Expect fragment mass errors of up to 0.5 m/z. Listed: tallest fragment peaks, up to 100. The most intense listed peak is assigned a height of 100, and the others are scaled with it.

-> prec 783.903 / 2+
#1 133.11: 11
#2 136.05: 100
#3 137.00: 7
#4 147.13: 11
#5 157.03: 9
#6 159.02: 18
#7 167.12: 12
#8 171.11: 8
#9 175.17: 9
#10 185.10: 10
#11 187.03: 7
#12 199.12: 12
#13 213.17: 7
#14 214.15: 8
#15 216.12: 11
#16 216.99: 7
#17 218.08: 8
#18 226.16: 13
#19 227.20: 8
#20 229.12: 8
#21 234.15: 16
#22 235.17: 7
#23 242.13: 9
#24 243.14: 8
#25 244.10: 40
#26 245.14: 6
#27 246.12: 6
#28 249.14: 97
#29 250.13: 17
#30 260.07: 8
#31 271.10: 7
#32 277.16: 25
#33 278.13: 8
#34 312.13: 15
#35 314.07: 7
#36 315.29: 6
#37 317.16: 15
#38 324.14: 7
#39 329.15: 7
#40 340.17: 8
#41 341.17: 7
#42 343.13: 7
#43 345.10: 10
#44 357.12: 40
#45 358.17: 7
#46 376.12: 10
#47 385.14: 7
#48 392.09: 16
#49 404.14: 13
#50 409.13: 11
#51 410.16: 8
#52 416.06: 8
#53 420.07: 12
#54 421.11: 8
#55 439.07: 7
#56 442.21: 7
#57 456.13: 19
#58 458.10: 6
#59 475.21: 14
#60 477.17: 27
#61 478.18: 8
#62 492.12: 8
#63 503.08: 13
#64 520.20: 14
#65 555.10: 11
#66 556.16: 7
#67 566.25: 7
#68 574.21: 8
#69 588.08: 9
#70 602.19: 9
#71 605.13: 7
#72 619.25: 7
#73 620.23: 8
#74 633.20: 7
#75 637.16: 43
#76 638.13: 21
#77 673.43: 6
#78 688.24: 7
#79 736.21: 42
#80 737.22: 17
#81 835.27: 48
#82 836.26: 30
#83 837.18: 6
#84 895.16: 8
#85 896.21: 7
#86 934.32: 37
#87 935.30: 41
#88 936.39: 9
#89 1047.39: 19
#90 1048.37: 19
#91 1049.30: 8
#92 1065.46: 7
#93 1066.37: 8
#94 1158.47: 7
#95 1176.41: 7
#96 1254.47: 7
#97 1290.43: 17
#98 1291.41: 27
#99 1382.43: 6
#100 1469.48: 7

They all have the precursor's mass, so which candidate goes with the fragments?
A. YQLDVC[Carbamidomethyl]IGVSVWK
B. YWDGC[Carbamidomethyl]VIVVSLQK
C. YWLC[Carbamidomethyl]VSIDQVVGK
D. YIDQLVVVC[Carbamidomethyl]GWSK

(D)
The counts of b and y ions that match are 7 for A, 4 for B, 1 for C and 15 for D.

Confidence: firm
Assignments: 147.13 y1 | 234.15 y2 | 420.07 y3 | 477.17 y4 | 637.16 y5 | 736.21 y6 | 835.27 y7 | 934.32 y8 | 1047.39 y9 | 1290.43 y11 | 277.16 b2 | 392.09 b3 | 520.20 b4 | 633.20 b5 | 216.12 y2-H2O | 619.25 y5-H2O | 620.23 y5-NH3 | 1158.47 y10-NH3 | 503.08 b4-NH3 | 249.14 a2 | 492.12 a4 | 605.13 a5 | 159.02 imm W | 478.18 y4 isotope | 638.13 y5 isotope | 737.22 y6 isotope | 836.26 y7 isotope